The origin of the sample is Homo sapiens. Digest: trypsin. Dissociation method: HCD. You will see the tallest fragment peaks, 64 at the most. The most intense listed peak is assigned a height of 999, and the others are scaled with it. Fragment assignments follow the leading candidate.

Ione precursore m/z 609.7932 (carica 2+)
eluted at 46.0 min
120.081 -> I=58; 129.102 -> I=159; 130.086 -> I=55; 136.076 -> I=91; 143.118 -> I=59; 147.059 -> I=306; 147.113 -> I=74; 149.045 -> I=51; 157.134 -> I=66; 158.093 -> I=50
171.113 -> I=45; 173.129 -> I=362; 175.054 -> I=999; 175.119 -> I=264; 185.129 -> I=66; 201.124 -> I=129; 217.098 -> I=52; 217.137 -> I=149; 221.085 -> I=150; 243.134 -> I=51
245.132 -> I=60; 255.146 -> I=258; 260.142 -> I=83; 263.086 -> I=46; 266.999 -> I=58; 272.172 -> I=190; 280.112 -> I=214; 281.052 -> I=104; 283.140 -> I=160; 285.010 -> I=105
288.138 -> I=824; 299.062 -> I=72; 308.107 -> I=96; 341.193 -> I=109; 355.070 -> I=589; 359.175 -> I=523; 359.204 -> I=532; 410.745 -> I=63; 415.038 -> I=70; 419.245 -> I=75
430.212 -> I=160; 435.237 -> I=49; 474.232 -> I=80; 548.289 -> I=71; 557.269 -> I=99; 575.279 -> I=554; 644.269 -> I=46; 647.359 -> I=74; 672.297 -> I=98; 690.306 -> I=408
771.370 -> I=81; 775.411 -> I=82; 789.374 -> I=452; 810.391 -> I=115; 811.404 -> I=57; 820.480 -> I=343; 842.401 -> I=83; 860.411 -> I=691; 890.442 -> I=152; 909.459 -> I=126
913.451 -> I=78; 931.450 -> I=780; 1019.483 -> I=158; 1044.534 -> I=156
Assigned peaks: 175.119 is y1 +R, 272.172 is y2 +P, 359.204 is y3 +S, 474.232 is y4 +D, 575.279 is y5 +T, 690.306 is y6 +D, 789.374 is y7 +V, 860.411 is y8 +A, 931.450 is y9 +A, 1044.534 is y10 +I, 175.054 is b1 +(carb)-M, 288.138 is b2 +I, 359.175 is b3 +A, 430.212 is b4 +A, 158.093 is y1-NH3, 255.146 is y2-NH3, 341.193 is y3-H2O, 557.269 is y5-H2O, 672.297 is y6-H2O, 771.370 is y7-H2O, 842.401 is y8-H2O, 147.059 is a1, 260.142 is a2, 143.118 is internal AV-CO, 157.134 is internal IA-CO, 171.113 is internal AV, 185.129 is internal IA
Putative peptide: (carb)-MIAAVDTDSPR (0.99)
Modified residues: carbamylation on the N-terminus | Chemical formula: C49H83N15O19S | Theoretical neutral mass: 1217.5710 Da | Precursor mass error: +0.7 ppm | Species: Homo sapiens